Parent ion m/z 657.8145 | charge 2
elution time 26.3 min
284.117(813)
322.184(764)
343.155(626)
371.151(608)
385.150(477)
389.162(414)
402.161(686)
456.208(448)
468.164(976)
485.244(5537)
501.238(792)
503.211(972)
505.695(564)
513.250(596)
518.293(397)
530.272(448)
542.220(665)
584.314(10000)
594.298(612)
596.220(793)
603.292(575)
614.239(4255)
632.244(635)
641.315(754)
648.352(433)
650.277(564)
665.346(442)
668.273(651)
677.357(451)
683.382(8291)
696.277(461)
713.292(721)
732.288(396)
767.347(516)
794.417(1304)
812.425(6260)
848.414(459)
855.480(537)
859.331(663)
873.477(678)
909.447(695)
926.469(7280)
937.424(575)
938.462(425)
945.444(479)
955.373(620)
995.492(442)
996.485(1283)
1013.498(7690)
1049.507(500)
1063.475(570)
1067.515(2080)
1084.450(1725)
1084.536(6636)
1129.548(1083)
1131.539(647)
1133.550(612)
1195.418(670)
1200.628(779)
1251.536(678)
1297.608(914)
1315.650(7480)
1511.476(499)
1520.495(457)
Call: ETASNEVVYRF (confidence 99%)
PTMs: none | Chemical formula: C58H87N15O20 | Monoisotopic mass: 1313.6252 Da | Precursor error: -8.2 ppm | Measured neutral mass: 1313.614 Da | Order not shown by the fragments: E1-T2, R10-F11
Annotation:
322.184 y2
485.244 y3
584.314 y4
683.382 y5
812.425 y6
926.469 y7
1013.498 y8
1084.536 y9
389.162 b4
503.211 b5
632.244 b6
794.417 y6-H2O
909.447 y7-NH3
995.492 y8-H2O
996.485 y8-NH3
1067.515 y9-NH3
284.117 b3-H2O
371.151 b4-H2O
614.239 b6-H2O
1131.539 b10-H2O
343.155 int. NEV
402.161 int. ASNE

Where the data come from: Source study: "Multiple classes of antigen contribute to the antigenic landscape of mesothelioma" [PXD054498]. Source organism: Homo sapiens. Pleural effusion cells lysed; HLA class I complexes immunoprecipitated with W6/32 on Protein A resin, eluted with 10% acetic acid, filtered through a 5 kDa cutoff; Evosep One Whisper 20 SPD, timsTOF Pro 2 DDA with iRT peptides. Recorded for this sample: material: pleural effusion cells; clinical group: epithelioid malignant pleural mesothelioma; extract: HLA class I peptides (W6/32 immunoprecipitation). The workflow contained no protease digestion step. Note that the instrument was Bruker Daltonics timsTOF series.